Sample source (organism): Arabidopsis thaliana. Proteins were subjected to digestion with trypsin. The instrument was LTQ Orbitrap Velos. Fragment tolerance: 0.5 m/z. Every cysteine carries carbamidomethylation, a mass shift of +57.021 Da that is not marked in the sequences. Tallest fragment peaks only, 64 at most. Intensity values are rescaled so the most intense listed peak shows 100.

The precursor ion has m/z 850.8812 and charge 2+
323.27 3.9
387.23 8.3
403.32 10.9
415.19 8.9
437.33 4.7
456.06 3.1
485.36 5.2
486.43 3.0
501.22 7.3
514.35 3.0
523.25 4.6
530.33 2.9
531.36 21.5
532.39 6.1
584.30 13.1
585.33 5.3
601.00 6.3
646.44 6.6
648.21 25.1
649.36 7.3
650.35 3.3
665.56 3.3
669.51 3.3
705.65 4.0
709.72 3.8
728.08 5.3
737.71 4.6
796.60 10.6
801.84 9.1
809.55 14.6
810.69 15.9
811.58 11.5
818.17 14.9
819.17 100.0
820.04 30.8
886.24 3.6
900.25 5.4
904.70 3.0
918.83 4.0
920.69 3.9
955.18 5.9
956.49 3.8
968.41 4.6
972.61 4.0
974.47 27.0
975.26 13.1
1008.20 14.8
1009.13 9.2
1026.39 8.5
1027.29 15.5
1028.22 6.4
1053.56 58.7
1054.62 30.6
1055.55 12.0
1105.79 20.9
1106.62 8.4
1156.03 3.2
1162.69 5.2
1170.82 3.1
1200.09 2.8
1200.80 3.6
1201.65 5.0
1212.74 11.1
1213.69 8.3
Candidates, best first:
1. (-17.03)-QM(+15.99)QNFPFYDKPMR (confidence 99%)
Formula: C77H109N19O21S2
Precursor error: -0.5 ppm
Matched intensity: 32%
Bonds covered: 8 of 12
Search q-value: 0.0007
Measured neutral mass: 1699.748 Da
Residues the ladder does not order: Q1-Q3, P11-R13
Annotation:
  387.23 b3
  403.32 y3
  501.22 b4
  514.35 y4-NH3
  531.36 y4
  532.39 y4 isotope
  601.00 y9 2+
  646.44 y5
  648.21 b5
  649.36 b5 isotope
  809.55 y6
  956.49 y7
  1053.56 y8
  1054.62 y8 isotope
  1055.55 b8
  1200.80 y9